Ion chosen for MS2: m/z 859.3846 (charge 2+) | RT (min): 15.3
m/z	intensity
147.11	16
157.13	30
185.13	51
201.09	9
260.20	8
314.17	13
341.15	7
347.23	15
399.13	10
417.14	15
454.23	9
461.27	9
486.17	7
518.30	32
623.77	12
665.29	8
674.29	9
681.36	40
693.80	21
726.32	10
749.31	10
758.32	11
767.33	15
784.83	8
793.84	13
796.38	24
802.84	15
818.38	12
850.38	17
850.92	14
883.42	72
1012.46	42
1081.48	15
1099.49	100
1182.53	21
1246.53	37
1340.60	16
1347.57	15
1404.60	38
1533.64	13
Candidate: IAEGTM(ox)SESDYGNSIK
Probability correct: 99%
Close rivals: none in contention
Formula: C70H112N18O30S | Precursor mass error: +2.0 ppm | Share of listed intensity explained: 89% | Cleavages seen: 15 of 15 | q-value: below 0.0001 | Organism: Methanococcus maripaludis | Observed mass: 1716.755 Da | Order not shown by the fragments: none
Assigned peaks: 147.11 -> y1+, 157.13 -> a2+, 185.13 -> b2+, 201.09 -> int(AE), 260.20 -> y2+, 314.17 -> b3+, 347.23 -> y3+, 454.23 -> b5-H2O+, 461.27 -> y4+, 518.30 -> y5+, 623.77 -> y11++, 665.29 -> y12-H2O++, 674.29 -> y12++, 681.36 -> y6+, 693.80 -> y13-H2O++, 758.32 -> y14-H2O++, 767.33 -> y14++, 793.84 -> y15-H2O++, 796.38 -> y7+, 802.84 -> y15++, 850.38 -> precursor-H2O++, 883.42 -> y8+, 1012.46 -> y9+, 1081.48 -> y10-H2O+, 1099.49 -> y10+, 1182.53 -> y11-CH4SO+, 1246.53 -> y11+, 1340.60 -> y13-CH4SO+, 1347.57 -> y12+, 1404.60 -> y13+, 1533.64 -> y14+

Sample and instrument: Species listed for the study: Nitratidesulfovibrio vulgaris str. Hildenborough and Methanococcus maripaludis S2. Recorded for this sample: treatment: monoculture; material: whole cells; medium: CCMA medium, anaerobic, 37 °C; time: stationary phase. The proteins underwent trypsin digestion. Precursors were fragmented using HCD; instrument: Orbitrap Exploris 480.